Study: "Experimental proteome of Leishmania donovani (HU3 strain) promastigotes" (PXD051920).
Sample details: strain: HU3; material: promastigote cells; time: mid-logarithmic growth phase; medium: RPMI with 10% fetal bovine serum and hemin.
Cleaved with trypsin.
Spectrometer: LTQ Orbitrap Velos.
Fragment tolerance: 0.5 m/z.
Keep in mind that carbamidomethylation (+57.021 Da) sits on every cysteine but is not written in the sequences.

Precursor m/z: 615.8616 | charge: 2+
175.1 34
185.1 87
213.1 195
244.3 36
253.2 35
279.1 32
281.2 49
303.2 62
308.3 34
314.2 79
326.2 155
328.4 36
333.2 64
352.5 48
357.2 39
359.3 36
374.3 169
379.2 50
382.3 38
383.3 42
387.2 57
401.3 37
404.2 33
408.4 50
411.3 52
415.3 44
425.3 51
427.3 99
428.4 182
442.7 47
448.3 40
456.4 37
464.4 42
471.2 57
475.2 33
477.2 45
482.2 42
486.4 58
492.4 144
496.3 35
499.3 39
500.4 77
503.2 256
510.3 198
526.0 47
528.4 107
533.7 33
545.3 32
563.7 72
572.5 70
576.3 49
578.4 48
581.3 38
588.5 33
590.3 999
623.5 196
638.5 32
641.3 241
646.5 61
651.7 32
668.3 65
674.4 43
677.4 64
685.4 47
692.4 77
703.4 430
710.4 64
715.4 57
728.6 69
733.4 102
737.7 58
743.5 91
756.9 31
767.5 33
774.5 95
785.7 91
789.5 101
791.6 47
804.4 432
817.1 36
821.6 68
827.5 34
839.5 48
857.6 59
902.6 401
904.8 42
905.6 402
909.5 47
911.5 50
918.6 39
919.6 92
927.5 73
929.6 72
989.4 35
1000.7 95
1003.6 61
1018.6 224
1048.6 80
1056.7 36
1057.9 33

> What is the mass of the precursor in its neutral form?
From (m/z − 1.00728) × 2 we get 1229.709 Da.

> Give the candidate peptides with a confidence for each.
VLLTTLSEAQR
Confidence: 99%

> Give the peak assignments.
y5 (590.3), y7 (804.4), y6 (703.4), y8 (905.6), y4 (503.2), b6 (641.3), y9 (1018.6), b5-H2O (510.3), b6-H2O (623.5), b2 (213.1), y3 (374.3), b3 (326.2), b5 (528.4), b4 (427.3), a2 (185.1), b7-H2O (710.4), y2 (303.2), b8 (857.6), b8-H2O (839.5), y6-H2O (685.4), y3-NH3 (357.2), b3-H2O (308.3), y1 (175.1)

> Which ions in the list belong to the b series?
b2, b3, b4, b5, b6 and b8.

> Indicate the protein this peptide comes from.
Oxidoreductase-like protein (CGC21_22005, A0A504XYL3), residues 134 to 144; the same sequence is also encoded elsewhere (other genes: 4).